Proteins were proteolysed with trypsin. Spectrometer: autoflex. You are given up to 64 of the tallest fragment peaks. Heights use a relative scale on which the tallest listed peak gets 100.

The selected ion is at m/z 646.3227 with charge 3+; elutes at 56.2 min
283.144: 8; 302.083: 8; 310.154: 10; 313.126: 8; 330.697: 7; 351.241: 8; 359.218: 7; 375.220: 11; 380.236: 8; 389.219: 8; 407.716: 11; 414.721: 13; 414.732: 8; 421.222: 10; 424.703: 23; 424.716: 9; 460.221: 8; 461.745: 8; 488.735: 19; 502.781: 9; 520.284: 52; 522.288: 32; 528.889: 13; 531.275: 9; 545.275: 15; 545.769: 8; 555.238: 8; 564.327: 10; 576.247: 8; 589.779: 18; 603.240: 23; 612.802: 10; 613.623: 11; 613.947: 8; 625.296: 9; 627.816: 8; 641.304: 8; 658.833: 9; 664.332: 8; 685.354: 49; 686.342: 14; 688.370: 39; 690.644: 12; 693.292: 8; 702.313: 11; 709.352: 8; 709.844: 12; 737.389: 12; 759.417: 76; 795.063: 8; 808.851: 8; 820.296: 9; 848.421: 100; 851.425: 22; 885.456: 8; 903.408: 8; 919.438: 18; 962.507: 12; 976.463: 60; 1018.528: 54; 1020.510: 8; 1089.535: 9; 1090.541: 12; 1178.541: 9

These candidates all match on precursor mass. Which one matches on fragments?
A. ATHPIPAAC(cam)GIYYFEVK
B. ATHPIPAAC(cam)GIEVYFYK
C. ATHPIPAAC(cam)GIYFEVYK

It is A, ATHPIPAAC(cam)GIYYFEVK. Looking at matched b and y ions, we get 20 for A, 17 for B and 18 for C.

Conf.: 99%
Interpreted peaks: 310.15 b3, 375.22 y3, 424.72 y6++, 460.22 b9++, 488.74 b10++, 520.28 b5, 522.29 y4, 545.28 b11++, 589.78 y9++, 603.24 internal YYFE, 625.30 y10++, 685.35 y5, 688.37 b7, 709.35 y12++, 759.42 b8, 848.42 y6, 919.44 b9, 976.46 b10, 1018.53 y8, 1089.54 b11, 1090.54 b11 iso1, 1178.54 y9